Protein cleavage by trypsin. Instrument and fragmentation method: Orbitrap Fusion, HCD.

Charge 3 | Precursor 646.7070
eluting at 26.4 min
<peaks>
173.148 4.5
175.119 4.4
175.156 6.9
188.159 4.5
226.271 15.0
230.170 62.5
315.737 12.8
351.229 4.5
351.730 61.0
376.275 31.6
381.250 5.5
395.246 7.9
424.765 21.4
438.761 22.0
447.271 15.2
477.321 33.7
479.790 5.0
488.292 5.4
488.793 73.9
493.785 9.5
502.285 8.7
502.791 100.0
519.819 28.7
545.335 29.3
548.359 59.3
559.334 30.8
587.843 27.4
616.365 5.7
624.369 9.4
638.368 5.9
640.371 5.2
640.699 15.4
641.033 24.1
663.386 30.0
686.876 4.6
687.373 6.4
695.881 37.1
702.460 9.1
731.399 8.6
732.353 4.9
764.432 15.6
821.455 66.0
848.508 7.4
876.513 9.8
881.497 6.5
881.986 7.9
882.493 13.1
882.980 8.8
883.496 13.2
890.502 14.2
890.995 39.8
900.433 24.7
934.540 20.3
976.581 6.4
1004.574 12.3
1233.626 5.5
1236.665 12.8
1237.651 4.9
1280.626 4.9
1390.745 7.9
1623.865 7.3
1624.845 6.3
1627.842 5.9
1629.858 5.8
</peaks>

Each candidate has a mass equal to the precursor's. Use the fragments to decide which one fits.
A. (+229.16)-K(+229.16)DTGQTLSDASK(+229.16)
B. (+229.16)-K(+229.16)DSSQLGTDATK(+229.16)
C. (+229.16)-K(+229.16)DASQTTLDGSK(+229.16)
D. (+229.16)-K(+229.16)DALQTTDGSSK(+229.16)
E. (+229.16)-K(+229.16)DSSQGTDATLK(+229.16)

B fits best. Matched b and y ions by option: 4 for A, 21 for B, 4 for C, 4 for D and 10 for E.

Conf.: 99%
Explained peaks:
502.791,b5^2
821.455,y6
230.170,cleaved tag
351.730,b2^2
548.359,y3
695.881,b9^2
477.321,y2
376.275,y1
559.334,b6^2
663.386,y4
587.843,b7^2
641.033,p-NH3^3
438.761,b4^2
934.540,y7
764.432,y5
640.699,p-H2O^3
1236.665,y10
1004.574,b5
876.513,b4
493.785,b5-H2O^2
702.460,b2
731.399,b10^2
1390.745,b9
395.246,b3^2
687.373,b9-NH3^2
976.581,a5
638.368,b8^2
686.876,b9-H2O^2